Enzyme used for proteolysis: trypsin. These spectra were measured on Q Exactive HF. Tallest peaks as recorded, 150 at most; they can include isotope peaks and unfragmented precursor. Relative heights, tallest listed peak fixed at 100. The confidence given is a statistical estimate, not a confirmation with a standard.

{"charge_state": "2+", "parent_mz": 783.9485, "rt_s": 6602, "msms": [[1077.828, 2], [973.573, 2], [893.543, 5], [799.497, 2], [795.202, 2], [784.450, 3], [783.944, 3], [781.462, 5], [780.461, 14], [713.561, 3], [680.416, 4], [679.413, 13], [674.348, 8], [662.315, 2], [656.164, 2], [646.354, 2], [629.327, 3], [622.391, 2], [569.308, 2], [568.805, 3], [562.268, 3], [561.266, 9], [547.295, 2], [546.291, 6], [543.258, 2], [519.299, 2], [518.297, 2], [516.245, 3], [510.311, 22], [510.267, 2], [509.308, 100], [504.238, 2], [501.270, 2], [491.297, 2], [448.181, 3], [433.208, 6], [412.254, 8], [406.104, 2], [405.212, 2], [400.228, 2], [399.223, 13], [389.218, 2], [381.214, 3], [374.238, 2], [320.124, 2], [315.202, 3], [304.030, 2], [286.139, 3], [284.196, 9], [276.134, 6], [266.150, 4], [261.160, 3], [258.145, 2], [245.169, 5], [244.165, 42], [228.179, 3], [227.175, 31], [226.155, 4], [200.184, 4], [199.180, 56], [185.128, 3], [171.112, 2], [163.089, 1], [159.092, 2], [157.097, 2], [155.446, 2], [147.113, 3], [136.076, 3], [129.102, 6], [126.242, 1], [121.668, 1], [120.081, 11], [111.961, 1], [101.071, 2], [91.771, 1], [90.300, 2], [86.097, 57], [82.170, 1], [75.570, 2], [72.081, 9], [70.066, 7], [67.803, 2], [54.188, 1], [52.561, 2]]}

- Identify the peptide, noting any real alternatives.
  LLGDFQLTGLPPAPK (99%)

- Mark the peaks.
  [(70.066, "Imm-P"), (86.097, "Imm-L/I"), (101.071, "Imm-Q"), (120.081, "Imm-F"), (129.102, "y1-H2O"), (147.113, "y1"), (171.112, "internal LG"), (199.180, "a2"), (200.184, "a2 M+1"), (226.155, "y2-H2O"), (227.175, "b2"), (228.179, "b2 M+1"), (244.165, "y2"), (245.169, "y2 M+1"), (266.150, "internal PPA"), (276.134, "internal FQ"), (284.196, "b3"), (286.139, "internal LGD"), (315.202, "y3"), (320.124, "internal GDF"), (381.214, "b4-H2O"), (389.218, "internal FQL"), (399.223, "b4"), (400.228, "b4 M+1"), (412.254, "y4"), (433.208, "internal LGDF"), (448.181, "internal GDFQ"), (509.308, "y5"), (510.311, "y5 M+1"), (518.297, "a5"), (546.291, "b5"), (547.295, "b5 M+1"), (622.391, "y6"), (646.354, "a6"), (674.348, "b6"), (679.413, "y7"), (680.416, "y7 M+1"), (780.461, "y8"), (781.462, "y8 M+1"), (783.944, "p++"), (784.450, "p++ M+1"), (893.543, "y9")]

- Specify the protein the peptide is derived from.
  Iron-sulfur cluster biogenesis chaperone, mitochondrial (CNAG_05199, J9VPF5), residues 486 to 500.

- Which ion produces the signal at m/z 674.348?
  It is b6 at m/z 674.348: the first 6 residues (LLGDFQ), charge 1+.

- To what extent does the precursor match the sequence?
  The m/z should be 783.9481 in theory, so the error is +0.5 ppm.

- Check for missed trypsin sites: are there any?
  Missed sites: 0.